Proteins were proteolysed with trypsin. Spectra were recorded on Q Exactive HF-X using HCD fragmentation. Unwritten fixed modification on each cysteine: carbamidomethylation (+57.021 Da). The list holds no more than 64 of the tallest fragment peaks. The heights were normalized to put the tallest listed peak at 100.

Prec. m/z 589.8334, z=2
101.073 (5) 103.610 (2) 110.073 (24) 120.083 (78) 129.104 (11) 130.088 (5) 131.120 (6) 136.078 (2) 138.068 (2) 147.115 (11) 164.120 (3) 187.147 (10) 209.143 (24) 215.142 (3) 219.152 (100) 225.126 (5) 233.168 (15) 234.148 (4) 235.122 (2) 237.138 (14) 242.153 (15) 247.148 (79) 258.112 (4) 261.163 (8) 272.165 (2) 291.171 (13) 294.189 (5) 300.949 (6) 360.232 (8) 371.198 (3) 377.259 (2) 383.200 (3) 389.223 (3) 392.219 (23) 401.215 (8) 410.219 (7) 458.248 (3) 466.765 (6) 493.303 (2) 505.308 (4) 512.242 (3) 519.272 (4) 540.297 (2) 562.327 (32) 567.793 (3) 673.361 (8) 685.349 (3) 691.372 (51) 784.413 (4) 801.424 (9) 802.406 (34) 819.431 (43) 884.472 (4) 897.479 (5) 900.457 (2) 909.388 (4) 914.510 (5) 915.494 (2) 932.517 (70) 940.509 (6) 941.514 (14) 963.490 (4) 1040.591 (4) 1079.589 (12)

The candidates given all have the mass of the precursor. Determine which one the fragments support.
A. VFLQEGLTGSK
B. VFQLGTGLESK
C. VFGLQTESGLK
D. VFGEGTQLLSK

A. Ion types: b and y; matched: 14 for A, 8 for B, 6 for C and 7 for D.

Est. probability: 99%
Interpreted peaks: 101.073: imm Q, 120.083: imm F, 129.104: y(1)-H2O+, 130.088: y(1)-NH3+, 147.115: y(1)+, 187.147: int LT-CO, 215.142: int LT, 219.152: a(2)+, 233.168: int FL-CO, 234.148: y(2)+, 242.153: int LQ, 247.148: b(2)+, 258.112: int QE, 261.163: int FL, 272.165: int GLT, 291.171: y(3)+, 360.232: b(3)+, 371.198: int LQE, 389.223: int FLQ, 392.219: y(4)+, 401.215: y(8)-H2O++, 410.219: y(8)++, 458.248: y(9)-NH3++, 466.765: y(9)++, 505.308: y(5)+, 540.297: y(10)++, 562.327: y(6)+, 673.361: y(7)-H2O+, 691.372: y(7)+, 801.424: y(8)-H2O+, 802.406: y(8)-NH3+, 819.431: y(8)+, 914.510: y(9)-H2O+, 915.494: y(9)-NH3+, 932.517: y(9)+, 1079.589: y(10)+